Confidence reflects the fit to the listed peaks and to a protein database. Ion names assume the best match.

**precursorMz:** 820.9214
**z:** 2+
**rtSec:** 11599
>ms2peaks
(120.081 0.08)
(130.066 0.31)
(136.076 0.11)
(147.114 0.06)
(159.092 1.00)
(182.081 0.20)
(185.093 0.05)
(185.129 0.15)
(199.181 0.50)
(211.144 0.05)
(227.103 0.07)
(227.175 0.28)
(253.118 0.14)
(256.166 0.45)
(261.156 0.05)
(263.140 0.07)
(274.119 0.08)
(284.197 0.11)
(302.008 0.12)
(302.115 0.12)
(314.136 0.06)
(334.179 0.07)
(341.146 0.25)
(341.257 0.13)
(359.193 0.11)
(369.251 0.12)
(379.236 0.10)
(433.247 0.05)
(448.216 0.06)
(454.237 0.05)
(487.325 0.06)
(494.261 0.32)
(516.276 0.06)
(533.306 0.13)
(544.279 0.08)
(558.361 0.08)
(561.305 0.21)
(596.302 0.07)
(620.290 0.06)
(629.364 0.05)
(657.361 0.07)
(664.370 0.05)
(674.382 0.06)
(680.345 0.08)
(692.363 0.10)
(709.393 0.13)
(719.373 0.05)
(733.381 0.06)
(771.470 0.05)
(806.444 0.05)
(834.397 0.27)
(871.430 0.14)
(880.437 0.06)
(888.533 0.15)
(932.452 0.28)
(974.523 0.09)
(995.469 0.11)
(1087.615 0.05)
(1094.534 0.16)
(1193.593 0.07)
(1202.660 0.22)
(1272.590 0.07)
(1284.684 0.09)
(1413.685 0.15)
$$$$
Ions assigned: immonium Y 136.08; immonium W 159.09; y1 182.08; b2 185.13; y2 253.12; b3 256.17; int PEN 341.15; a4 341.26; b4 369.25; int PPAI 379.24; int PPAID 494.26; int PPAIDW 680.35; b7-NH3 692.36; b7 709.39; b8 806.44; y8 932.45; b10 974.52; b11 1087.62; y11 1272.59
Likeliest peptide: LAALPENPPAIDWAY
Certainty: 99%
Mods: none; Elemental formula: C78H113N17O22; Precursor mass error: +2.2 ppm; Share of listed intensity explained: 44%; Bonds covered: 9 of 14; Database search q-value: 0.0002; Organism: Homo sapiens; Observed mass: 1639.828 Da

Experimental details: The material is from Homo sapiens. Digestion was done with trypsin. Fragmented by HCD.